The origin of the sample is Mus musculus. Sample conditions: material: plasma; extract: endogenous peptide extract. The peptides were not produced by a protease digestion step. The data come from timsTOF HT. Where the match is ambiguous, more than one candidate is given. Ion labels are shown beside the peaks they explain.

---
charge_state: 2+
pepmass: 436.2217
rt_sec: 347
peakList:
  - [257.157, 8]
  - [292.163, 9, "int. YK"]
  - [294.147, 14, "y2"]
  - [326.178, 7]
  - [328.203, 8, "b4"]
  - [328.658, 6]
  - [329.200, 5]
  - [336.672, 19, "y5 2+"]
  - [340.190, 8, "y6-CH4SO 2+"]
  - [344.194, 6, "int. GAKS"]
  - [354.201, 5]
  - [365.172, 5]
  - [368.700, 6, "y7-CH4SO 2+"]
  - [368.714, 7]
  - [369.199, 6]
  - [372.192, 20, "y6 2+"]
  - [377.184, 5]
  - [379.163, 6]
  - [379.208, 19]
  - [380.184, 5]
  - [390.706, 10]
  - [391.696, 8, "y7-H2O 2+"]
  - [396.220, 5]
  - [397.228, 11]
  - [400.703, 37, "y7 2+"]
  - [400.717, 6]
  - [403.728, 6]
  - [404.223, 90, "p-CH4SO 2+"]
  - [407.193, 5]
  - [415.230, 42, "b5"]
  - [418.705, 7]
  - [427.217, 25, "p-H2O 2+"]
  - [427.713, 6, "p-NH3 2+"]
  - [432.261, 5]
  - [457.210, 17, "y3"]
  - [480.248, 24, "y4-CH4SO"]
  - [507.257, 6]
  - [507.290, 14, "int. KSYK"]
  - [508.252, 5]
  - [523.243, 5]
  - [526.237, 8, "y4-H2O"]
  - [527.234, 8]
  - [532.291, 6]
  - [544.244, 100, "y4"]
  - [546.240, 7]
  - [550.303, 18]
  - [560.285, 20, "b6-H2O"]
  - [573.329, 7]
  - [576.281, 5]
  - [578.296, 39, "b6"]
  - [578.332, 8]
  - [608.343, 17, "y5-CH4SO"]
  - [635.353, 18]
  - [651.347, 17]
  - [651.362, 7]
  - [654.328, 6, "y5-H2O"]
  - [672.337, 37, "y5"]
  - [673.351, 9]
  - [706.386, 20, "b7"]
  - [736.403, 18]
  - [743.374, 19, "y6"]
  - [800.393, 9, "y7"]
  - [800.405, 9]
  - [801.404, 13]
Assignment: AGAKSYKM[Oxidation], probability 0.99
Molecular formula: C37H62N10O12S; Monoisotopic mass: 870.4269 Da; Explained intensity: 67%; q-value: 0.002; Source protein: Carbamoyl-phosphate synthase [ammonia], mitochondrial (Cps1, Q8C196); Residues: 304-311; Species: Mus musculus; Residues the ladder does not order: none